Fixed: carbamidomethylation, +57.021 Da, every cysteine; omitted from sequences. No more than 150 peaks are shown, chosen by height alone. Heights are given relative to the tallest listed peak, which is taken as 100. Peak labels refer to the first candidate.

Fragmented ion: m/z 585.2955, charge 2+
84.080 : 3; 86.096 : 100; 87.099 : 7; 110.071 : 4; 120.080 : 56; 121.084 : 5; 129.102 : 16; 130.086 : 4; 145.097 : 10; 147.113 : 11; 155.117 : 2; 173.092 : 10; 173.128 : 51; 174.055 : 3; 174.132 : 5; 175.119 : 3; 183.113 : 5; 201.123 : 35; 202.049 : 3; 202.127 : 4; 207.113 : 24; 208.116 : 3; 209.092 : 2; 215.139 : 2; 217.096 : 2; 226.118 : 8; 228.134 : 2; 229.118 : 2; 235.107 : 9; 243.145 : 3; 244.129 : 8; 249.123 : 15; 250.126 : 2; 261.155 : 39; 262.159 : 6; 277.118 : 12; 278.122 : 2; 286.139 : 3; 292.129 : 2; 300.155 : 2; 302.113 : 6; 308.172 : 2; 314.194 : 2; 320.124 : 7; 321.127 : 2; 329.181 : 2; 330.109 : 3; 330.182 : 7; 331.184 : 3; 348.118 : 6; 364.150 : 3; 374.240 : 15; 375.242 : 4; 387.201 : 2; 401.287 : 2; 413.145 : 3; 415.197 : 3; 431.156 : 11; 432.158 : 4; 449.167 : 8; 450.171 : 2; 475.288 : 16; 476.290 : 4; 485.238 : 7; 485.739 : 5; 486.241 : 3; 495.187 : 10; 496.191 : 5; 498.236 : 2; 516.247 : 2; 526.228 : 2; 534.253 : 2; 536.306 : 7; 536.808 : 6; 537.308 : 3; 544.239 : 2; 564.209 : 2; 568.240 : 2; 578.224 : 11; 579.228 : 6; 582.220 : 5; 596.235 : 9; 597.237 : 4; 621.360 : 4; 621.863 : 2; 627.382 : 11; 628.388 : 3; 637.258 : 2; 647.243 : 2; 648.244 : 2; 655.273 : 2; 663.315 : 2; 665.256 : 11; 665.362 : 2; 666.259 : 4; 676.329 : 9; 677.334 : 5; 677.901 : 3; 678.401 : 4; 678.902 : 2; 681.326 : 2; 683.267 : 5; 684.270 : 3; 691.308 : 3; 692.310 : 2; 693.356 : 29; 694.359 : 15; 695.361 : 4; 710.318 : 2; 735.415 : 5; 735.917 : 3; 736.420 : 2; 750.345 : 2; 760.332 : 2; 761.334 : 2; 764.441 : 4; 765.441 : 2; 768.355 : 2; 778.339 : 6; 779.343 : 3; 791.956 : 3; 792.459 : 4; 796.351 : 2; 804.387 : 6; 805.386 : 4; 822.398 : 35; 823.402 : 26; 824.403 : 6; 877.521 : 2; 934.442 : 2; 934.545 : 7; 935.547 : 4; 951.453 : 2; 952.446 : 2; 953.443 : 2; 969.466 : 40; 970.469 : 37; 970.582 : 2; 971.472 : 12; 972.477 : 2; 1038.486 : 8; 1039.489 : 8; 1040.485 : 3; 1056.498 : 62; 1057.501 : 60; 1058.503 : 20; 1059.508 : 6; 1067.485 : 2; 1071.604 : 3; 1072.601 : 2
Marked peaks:
y1 147.113
y2 261.155
y3 374.240
y4 475.288
y5 693.356
y6 822.398
y7 969.466
y7++ 485.238
y8 1056.498
b2 201.123
b6 796.351
y1-H2O 129.102
y1-NH3 130.086
y2-H2O 243.145
y2-NH3 244.129
y5-NH3 676.329
y6-H2O 804.387
y7-H2O 951.453
y7-NH3 952.446
y8-H2O 1038.486
b2-H2O 183.113
b3-H2O 330.182
b6-H2O 778.339
a2 173.128
a6 768.355
internal SF-CO 207.113
internal TI 215.139
internal SF-H2O 217.096
internal IN 228.134
internal SF 235.107
internal FE-CO 249.123
internal FE 277.118
internal W(+31.99)T-CO 292.129
internal W(+31.99)T-H2O 302.113
internal W(+31.99)T 320.124
internal TIN 329.181
internal EW(+31.99)-H2O 330.109
internal EW(+31.99) 348.118
internal SFE 364.150
internal EW(+31.99)T-H2O 431.156
internal EW(+31.99)T 449.167
internal FEW(+31.99) 495.187
internal SFEW(+31.99) 582.220
internal FEW(+31.99)T 596.235
immonium K-NH3 84.080
immonium L/I 86.096
immonium F 120.080
immonium L/I isotope 87.099
immonium F isotope 121.084
a2 isotope 174.132
b2 isotope 202.127
internal SF-CO isotope 208.116
internal FE-CO isotope 250.126
y2 isotope 262.159
internal FE isotope 278.122
internal W(+31.99)T isotope 321.127
b3-H2O isotope 331.184
y3 isotope 375.242
internal EW(+31.99)T-H2O isotope 432.158
internal EW(+31.99)T isotope 450.171
y4 isotope 476.290
y7++ isotope 485.739
y7++ 2nd isotope 486.241
internal FEW(+31.99) isotope 496.191
internal FEW(+31.99)T isotope 597.237
y5-NH3 isotope 677.334
y5 isotope 694.359
y5 2nd isotope 695.361
b6-H2O isotope 779.343
y6-H2O isotope 805.386
y6 isotope 823.402
y6 2nd isotope 824.403
y7-NH3 isotope 953.443
y7 isotope 970.469
y7 2nd isotope 971.472
y7 3rd isotope 972.477
y8-H2O isotope 1039.489
y8-H2O 2nd isotope 1040.485
y8 isotope 1057.501
y8 2nd isotope 1058.503
y8 3rd isotope 1059.508
Rank 1: ISFEW(+31.99)TINK - good
Elemental formula: C54H80N12O17 | Calculated monoisotopic mass: 1168.5764 Da | Share of listed intensity explained: 81% | Backbone bonds with an ion: 8 of 8 | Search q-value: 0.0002 | Observed mass: 1168.576 Da | Stretches of unproven order: none

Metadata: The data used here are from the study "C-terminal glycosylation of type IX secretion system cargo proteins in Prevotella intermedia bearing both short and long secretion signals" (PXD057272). Biological source: Prevotella intermedia ATCC 25611 = DSM 20706. Sample details: strain: ATCC 25611; medium: brain-heart infusion and tryptic soy broth with hemin, vitamin K and cysteine; time: 24 h growth. Digestion was done with trypsin. Acquisition instrument: Orbitrap Fusion Lumos.